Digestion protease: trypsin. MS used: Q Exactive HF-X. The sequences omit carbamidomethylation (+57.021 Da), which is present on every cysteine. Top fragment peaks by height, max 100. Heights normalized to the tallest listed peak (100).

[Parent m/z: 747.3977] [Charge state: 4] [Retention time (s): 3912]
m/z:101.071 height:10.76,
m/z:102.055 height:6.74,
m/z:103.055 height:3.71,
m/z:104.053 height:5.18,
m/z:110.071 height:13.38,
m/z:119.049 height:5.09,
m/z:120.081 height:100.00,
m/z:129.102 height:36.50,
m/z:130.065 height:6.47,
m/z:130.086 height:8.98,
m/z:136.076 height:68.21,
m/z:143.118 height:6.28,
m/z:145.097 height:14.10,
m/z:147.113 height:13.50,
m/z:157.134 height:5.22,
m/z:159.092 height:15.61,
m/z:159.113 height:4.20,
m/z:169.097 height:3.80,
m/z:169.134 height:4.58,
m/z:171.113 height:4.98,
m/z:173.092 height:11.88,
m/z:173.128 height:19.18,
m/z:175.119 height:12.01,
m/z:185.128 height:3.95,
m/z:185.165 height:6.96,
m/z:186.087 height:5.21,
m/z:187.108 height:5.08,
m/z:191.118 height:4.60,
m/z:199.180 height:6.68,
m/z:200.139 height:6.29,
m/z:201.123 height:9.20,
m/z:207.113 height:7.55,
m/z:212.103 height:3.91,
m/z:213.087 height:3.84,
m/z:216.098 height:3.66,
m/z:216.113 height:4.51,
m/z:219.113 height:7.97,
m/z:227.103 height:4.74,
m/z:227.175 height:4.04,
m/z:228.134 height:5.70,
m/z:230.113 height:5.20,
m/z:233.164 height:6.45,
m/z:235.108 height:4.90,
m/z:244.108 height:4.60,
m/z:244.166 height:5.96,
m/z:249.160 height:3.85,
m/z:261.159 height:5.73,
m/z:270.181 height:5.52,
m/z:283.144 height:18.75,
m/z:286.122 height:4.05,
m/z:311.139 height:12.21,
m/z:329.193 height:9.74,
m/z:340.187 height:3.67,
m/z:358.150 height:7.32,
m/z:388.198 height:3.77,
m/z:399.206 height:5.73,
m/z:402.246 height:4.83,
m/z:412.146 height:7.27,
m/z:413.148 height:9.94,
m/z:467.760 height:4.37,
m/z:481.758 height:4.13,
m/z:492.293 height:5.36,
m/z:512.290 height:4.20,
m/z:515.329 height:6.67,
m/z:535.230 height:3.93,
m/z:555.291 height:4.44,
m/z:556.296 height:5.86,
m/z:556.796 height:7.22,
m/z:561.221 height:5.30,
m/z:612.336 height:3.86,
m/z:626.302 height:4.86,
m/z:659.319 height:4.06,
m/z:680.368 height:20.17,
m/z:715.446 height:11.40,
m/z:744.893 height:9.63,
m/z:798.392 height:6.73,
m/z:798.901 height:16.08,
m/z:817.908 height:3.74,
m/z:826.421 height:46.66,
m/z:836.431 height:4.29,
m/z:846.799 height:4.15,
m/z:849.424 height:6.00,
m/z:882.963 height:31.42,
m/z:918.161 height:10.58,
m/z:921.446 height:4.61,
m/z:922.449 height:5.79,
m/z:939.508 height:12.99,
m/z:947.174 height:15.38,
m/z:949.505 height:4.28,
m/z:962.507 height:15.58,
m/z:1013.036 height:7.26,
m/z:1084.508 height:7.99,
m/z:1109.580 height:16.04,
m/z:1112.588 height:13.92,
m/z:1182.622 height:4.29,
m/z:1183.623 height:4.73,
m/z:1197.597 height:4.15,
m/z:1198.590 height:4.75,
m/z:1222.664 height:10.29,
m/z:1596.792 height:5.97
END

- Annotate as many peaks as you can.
  102.055 E immonium, 110.071 H immonium, 120.081 F immonium, 136.076 Y immonium, 143.118 int LG-CO, 159.113 int SV-CO, 169.097 int SV-H2O, 171.113 int LG, 175.119 y1, 187.108 int SV, 199.180 int LI-CO, 207.113 a2, 227.175 int LI, 233.164 int FL-CO, 235.108 b2, 261.159 int FL, 481.758 b8^2, 492.293 y4, 555.291 b9^2, 680.368 y11^2, 744.893 y12^2, 817.908 y13-NH3^2, 826.421 y13^2, 846.799 y20^3, 849.424 b7, 882.963 b14^2, 918.161 y22^3, 939.508 y15^2, 947.174 y23^3, 962.507 b8, 1013.036 y16^2, 1109.580 b9, 1222.664 b10

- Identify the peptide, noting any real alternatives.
  FSVDRPFLFLIYEHRTSCLLFLGR (0.99)